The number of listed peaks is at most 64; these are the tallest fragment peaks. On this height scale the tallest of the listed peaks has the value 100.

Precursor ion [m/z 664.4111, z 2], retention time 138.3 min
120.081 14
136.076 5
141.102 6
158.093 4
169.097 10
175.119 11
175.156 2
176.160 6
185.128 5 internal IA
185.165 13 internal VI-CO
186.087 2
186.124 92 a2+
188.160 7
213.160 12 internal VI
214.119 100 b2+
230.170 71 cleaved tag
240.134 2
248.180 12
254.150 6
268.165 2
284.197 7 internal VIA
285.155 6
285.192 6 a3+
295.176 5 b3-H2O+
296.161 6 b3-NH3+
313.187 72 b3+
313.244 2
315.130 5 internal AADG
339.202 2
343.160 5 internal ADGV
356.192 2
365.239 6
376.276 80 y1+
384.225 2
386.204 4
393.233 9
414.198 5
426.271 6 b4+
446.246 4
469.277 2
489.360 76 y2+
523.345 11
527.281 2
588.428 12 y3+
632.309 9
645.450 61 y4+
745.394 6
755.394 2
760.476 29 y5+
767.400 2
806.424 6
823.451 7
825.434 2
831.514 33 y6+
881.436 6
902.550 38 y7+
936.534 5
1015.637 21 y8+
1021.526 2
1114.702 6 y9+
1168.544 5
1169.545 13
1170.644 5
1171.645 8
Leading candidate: NVVIAADGVLK(+229.16)
Match confidence: very strong
Modified residues: a TMT 6/10/11-plex tag on K11; Calculated monoisotopic mass: 1326.8074 Da; Intensity explained: 77%; Bonds covered: 9 of 10; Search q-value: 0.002; Protein match: Mitogen-activated protein kinase kinase kinase 20 (MAP3K20, Q9NYL2); Organism: Homo sapiens; Neutral mass: 1326.808 Da

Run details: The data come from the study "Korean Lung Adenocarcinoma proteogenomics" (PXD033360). The sample material stems from Homo sapiens. Conditions of this sample: material: lung tissue; clinical group: never-smoker lung adenocarcinoma without EGFR or ALK alteration; extract: tryptic peptides, high-pH reversed-phase fraction, global proteome; fraction: 9. Proteins were proteolysed with trypsin. Instrument: Q Exactive; fragmentation: HCD.